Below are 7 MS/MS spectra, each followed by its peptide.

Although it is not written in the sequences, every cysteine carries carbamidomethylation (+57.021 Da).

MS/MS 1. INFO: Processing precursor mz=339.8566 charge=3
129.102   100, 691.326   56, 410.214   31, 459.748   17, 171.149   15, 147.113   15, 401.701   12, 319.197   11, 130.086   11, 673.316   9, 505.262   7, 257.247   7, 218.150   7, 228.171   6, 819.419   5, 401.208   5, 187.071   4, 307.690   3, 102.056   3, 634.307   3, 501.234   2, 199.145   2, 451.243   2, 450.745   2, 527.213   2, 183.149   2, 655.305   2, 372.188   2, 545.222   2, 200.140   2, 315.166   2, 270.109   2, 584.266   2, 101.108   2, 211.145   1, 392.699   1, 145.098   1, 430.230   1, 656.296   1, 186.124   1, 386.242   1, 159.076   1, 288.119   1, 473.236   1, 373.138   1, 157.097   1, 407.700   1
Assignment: VVKGEGETAK
Estimated confidence: very high
Close rivals: none
Labelled peaks:
mz,ion
101.108,K immonium
102.056,E immonium
129.102,y1-H2O
130.086,y1-NH3
147.113,y1
159.076,internal-GE-CO
171.149,a2
186.124,internal-KG
187.071,internal-GE
199.145,b2
200.140,y2-H2O
218.150,y2
228.171,internal-VK
270.109,internal-GET-H2O
288.119,internal-GET
315.166,internal-KGE
319.197,y3
372.188,internal-KGEG
373.138,internal-GEGE
401.208,y8-H2O(2+)
401.701,y8-NH3(2+)
410.214,y8(2+)
430.230,y4-H2O
450.745,y9-H2O(2+)
451.243,y9-H2O(2+) M+1
459.748,y9(2+)
505.262,y5
634.307,y6
673.316,y7-H2O
691.326,y7
819.419,y8

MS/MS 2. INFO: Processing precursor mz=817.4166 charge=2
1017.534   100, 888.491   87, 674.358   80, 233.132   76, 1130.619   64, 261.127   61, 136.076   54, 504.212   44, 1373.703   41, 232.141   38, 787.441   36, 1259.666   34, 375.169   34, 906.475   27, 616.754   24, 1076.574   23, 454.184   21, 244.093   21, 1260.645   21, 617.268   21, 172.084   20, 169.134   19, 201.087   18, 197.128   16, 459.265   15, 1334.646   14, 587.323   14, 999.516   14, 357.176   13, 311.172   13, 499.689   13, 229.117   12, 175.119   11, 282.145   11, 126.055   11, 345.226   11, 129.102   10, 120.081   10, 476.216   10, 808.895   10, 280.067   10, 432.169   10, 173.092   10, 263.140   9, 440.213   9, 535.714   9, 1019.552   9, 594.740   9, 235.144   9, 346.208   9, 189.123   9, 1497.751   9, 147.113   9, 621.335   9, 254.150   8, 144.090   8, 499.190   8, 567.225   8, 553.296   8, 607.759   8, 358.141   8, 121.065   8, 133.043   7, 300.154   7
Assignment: M(ox)LNELETLSQNIGR
Estimated confidence: very high
Close rivals: none
Labelled peaks:
mz,ion
175.119,y1
197.128,b2-CH4SO
232.141,y2
233.132,a2
244.093,internal-NE
261.127,b2
311.172,b3-CH4SO
345.226,y3
357.176,internal-LNE
358.141,b3-NH3
375.169,b3
440.213,b4-CH4SO
459.265,y4
476.216,a4
504.212,b4
553.296,b5-CH4SO
587.323,y5
621.335,y11-H2O(2+)
674.358,y6
787.441,y7
808.895,prec-NH3(2+)
888.491,y8
999.516,y9-H2O
1017.534,y9
1130.619,y10
1259.666,y11
1373.703,y12

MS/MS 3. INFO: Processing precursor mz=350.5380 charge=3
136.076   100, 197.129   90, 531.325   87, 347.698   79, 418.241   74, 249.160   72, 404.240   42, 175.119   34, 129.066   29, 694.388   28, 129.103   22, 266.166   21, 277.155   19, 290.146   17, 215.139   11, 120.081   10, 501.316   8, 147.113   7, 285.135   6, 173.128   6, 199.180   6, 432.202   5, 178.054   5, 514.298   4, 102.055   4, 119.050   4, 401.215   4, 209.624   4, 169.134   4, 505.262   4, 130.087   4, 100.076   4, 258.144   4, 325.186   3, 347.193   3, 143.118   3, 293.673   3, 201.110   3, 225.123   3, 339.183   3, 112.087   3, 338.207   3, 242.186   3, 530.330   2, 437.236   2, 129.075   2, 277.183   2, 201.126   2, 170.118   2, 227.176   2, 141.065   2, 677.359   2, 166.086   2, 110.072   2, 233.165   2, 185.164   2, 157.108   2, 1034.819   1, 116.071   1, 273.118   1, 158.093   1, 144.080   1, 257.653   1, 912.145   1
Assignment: EILYLKDR
Estimated confidence: very high
Close rivals: none
Labelled peaks:
mz,ion
102.055,a1
112.087,R-NH3 immonium
136.076,Y immonium
157.108,y1-H2O
158.093,y1-NH3
175.119,y1
199.180,internal-IL-CO
201.110,y3-NH3(2+)
209.624,y3(2+)
215.139,a2
225.123,b2-H2O
227.176,internal-IL
242.186,internal-LK
249.160,internal-LY-CO
257.653,y4-NH3(2+)
266.166,y4(2+)
273.118,y2-NH3
277.155,internal-LY
290.146,y2
338.207,b3-H2O
339.183,y5-NH3(2+)
347.698,y5(2+)
401.215,y3-NH3
404.240,y6(2+)
418.241,y3
514.298,y4-NH3
531.325,y4
677.359,y5-NH3
694.388,y5

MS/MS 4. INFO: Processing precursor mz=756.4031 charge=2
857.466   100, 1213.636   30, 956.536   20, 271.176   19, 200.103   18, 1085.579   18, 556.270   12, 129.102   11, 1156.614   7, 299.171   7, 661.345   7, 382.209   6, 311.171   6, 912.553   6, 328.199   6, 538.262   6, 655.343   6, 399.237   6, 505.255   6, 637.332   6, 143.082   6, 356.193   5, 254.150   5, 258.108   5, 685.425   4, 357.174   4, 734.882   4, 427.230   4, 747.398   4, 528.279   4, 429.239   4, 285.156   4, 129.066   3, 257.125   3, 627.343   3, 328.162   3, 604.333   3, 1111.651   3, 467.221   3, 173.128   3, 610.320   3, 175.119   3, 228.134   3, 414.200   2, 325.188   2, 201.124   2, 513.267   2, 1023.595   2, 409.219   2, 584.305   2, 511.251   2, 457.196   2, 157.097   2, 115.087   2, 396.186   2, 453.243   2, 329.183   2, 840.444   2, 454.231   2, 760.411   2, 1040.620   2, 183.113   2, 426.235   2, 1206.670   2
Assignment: AAGVGAEVPVGVCVAR
Estimated confidence: very high
Close rivals: none
Labelled peaks:
mz,ion
115.087,a2
129.066,internal-AG
129.102,internal-GV-CO
143.082,b2
157.097,internal-GV
175.119,y1
200.103,b3
228.134,internal-AGV
254.150,internal-PVG
258.108,internal-GAE
271.176,a4
285.156,internal-AGVG
299.171,b4
328.199,y3-NH3
356.193,b5
357.174,internal-VGAE
399.237,a6
409.219,b6-H2O
427.230,b6
429.239,y8(2+)
505.255,y4
528.279,a7
538.262,b7-H2O
556.270,b7
627.343,a8
637.332,b8-H2O
655.343,b8
661.345,y6
747.398,prec-H2O(2+)
760.411,y7
840.444,y8-NH3
857.466,y8
956.536,y9
1085.579,y10
1156.614,y11
1213.636,y12

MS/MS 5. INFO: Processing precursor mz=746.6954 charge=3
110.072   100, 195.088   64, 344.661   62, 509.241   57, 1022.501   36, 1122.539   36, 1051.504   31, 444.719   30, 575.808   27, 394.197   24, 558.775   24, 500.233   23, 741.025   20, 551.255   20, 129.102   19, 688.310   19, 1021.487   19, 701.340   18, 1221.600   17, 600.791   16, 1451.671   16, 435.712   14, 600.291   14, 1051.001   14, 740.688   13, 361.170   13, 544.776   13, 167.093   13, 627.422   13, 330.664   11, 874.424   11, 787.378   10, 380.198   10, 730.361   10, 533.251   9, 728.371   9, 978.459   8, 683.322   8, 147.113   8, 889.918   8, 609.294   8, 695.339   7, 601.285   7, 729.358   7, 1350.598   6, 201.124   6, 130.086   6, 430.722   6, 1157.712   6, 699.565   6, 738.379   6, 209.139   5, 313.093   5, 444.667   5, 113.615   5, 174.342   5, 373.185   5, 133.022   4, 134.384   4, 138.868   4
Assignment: HGPSTAHVTEVTFEERPTDK
Estimated confidence: very high
Close rivals: none
Labelled peaks:
mz,ion
110.072,H immonium
129.102,y1-H2O
130.086,y1-NH3
147.113,y1
167.093,a2
195.088,b2
201.124,internal-VT
344.661,b7(2+)
394.197,b8(2+)
435.712,b9-H2O(2+)
444.719,b9(2+)
500.233,b10-H2O(2+)
509.241,b10(2+)
533.251,b6-H2O
551.255,b6
558.775,b11(2+)
600.291,b12-H2O(2+)
600.791,b12-H2O(2+) M+1
609.294,b12(2+)
688.310,b7
728.371,y6-NH3
740.688,prec-H2O(3+)
741.025,prec-NH3(3+)
787.378,b8
874.424,y7
889.918,b16(2+)
1021.487,y8
1022.501,y18(2+)
1051.001,y19(2+)
1051.504,y19(2+) M+1
1122.539,y9
1221.600,y10

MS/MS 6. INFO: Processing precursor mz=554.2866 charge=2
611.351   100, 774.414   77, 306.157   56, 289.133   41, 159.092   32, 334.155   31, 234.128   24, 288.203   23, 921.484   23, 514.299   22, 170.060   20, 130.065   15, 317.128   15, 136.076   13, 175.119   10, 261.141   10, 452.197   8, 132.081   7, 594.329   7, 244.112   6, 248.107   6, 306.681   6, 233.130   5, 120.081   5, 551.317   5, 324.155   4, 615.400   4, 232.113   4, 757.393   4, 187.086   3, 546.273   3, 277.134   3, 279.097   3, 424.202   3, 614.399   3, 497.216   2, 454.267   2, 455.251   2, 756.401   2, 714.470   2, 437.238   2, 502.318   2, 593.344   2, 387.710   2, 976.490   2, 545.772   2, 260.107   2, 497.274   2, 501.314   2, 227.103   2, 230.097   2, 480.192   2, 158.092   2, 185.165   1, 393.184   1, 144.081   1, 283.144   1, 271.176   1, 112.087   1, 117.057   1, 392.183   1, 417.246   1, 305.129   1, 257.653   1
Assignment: WFYPPELR
Estimated confidence: very high
Close rivals: none
Labelled peaks:
mz,ion
112.087,R-NH3 immonium
120.081,F immonium
136.076,Y immonium
158.092,y1-NH3
159.092,W immonium
175.119,y1
227.103,internal-PE
257.653,y4(2+)
271.176,y2-NH3
288.203,y2
306.157,a2
324.155,internal-PPE
334.155,b2
387.710,y6(2+)
417.246,y3
437.238,internal-PPEL
497.216,b3
497.274,y4-NH3
514.299,y4
545.772,prec-NH3(2+)
593.344,y5-H2O
594.329,y5-NH3
611.351,y5
756.401,y6-H2O
757.393,y6-NH3
774.414,y6
921.484,y7

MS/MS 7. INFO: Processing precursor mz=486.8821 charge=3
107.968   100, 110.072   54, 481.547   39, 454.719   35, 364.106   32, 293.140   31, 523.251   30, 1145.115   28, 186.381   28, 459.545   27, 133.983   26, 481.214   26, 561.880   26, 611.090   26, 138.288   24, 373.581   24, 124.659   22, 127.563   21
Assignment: EM(ox)HHHVSHDGTR
Estimated confidence: high
Close rivals: none
Labelled peaks:
mz,ion
110.072,H immonium
293.140,y5(2+)
454.719,y8(2+)
481.214,prec-NH3(3+)
481.547,prec-NH3(3+) M+1
523.251,y9(2+)

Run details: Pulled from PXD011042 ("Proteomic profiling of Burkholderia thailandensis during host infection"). The study covers Homo sapiens and Burkholderia thailandensis. Peptides were produced with trypsin as the protease. Spectrometer: Q Exactive.